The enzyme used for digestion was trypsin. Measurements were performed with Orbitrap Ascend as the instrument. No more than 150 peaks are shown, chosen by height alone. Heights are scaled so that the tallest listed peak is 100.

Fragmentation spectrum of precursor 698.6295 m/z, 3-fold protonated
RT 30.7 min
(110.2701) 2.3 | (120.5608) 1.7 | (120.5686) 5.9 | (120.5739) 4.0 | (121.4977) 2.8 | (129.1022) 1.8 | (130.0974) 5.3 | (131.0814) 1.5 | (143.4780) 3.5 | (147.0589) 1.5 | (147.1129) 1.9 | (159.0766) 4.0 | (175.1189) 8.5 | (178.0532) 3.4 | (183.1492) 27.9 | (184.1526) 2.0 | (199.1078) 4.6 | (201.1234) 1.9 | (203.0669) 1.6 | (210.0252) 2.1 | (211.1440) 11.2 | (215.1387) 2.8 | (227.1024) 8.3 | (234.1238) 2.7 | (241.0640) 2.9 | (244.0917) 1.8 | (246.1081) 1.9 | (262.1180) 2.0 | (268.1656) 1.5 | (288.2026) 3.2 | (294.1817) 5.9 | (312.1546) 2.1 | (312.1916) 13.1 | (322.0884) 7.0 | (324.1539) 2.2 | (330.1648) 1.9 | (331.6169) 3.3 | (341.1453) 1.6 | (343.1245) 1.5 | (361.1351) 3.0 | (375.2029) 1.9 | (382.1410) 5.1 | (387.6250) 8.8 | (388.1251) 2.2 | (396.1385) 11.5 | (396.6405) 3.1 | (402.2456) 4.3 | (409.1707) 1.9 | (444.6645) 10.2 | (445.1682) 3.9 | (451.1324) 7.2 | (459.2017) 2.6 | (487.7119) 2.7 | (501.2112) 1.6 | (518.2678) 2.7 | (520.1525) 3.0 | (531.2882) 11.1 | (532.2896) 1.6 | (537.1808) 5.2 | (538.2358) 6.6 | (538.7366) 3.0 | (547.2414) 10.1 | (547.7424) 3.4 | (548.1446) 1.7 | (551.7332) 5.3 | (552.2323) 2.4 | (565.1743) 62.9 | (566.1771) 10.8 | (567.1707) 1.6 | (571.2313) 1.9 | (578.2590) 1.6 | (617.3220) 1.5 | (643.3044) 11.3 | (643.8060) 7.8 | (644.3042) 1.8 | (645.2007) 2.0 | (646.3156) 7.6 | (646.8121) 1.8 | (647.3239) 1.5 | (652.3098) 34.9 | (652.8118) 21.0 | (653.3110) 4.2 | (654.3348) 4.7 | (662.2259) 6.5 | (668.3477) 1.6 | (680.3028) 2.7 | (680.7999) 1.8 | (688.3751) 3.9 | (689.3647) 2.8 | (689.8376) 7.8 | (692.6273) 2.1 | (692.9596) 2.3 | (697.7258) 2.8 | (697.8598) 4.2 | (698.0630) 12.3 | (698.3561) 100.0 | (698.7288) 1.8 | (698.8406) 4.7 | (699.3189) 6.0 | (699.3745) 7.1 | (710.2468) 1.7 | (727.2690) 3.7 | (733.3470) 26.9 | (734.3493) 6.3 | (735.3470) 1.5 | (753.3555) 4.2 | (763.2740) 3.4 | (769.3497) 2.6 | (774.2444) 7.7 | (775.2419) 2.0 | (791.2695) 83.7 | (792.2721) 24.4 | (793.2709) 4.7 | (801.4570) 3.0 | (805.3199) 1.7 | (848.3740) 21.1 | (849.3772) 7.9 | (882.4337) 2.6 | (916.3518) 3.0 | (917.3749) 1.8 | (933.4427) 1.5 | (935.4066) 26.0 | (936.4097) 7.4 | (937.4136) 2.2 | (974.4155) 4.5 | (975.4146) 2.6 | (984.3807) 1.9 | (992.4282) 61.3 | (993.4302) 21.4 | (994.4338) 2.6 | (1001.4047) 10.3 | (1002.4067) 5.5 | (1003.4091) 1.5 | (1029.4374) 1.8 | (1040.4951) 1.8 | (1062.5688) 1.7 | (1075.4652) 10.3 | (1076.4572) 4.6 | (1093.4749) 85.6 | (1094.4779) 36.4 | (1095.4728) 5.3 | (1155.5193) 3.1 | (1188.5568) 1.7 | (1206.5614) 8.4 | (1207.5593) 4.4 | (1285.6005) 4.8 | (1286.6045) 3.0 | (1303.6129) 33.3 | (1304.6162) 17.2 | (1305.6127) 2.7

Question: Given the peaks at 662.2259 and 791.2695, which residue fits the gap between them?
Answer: The gap equals 129.0436 and corresponds to glutamate (E), which has a residue mass of 129.0426.

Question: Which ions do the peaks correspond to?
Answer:
175.1189	y1 +R
288.2026	y2 +L
402.2456	y3 +N
531.2882	y4 +E
646.3156	y5 +D
733.3470	y6 +S
848.3740	y7 +D
935.4066	y8 +S
992.4282	y9 +G
1093.4749	y10 +T
547.2414	y10++
1206.5614	y11 +I
1303.6129	y12 +P
652.3098	y12++
322.0884	b2 +C(pam)M(ox)
451.1324	b3 +E
565.1743	b4 +N
662.2259	b5 +P
791.2695	b6 +E
1001.4047	b8 +PI
459.2017	y8-H2O++
974.4155	y9-H2O
487.7119	y9-H2O++
1075.4652	y10-H2O
538.2358	y10-H2O++
1188.5568	y11-H2O
1285.6005	y12-H2O
643.3044	y12-H2O++
548.1446	b4-NH3
645.2007	b5-NH3
727.2690	b6-CH4SO
774.2444	b6-NH3
937.4136	b8-CH4SO
984.3807	b8-NH3
1095.4728	b10-CH4SO
147.0589	a1
537.1808	a4
763.2740	a6
692.6273	p-H2O+++
131.0814	int TG-CO
159.0766	int TG
183.1492	int PI-CO
199.1078	int PE-CO
203.0669	int SD
211.1440	int PI
215.1387	int IT
227.1024	int PE
244.0917	int EN
246.1081	int TGS
294.1817	int PIT-H2O
312.1916	int PIT
324.1539	int PEP
341.1453	int ENP
361.1351	int TGSD
184.1526	int PI-CO 13C
532.2896	y4 13C
538.7366	y10-H2O++ 13C
547.7424	y10++ 13C
566.1771	b4 13C
643.8060	y12-H2O++ 13C
644.3042	y12-H2O++ 13C2
647.3239	y5 13C
652.8118	y12++ 13C
653.3110	y12++ 13C2
692.9596	p-H2O+++ 13C
734.3493	y6 13C
735.3470	y6 13C2
775.2419	b6-NH3 13C
792.2721	b6 13C
793.2709	b6 13C2
849.3772	y7 13C
936.4097	y8 13C
975.4146	y9-H2O 13C
993.4302	y9 13C
994.4338	y9 13C2
1002.4067	b8 13C
1003.4091	b8 13C2
1094.4779	y10 13C
1207.5593	y11 13C
1286.6045	y12-H2O 13C
1304.6162	y12 13C
1305.6127	y12 13C2

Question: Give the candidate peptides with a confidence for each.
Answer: C(pam)M(ox)ENPEPITGSDSDENLR
Probability correct: 90%

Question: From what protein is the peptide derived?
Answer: Condensin complex subunit dpy-26 (dpy-26, G5EGE9), residues 900 to 917.

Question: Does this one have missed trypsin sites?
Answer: Zero missed sites.

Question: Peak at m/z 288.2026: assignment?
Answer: m/z 288.2026 corresponds to y2, i.e. the last 2 residues (LR), charge 1+.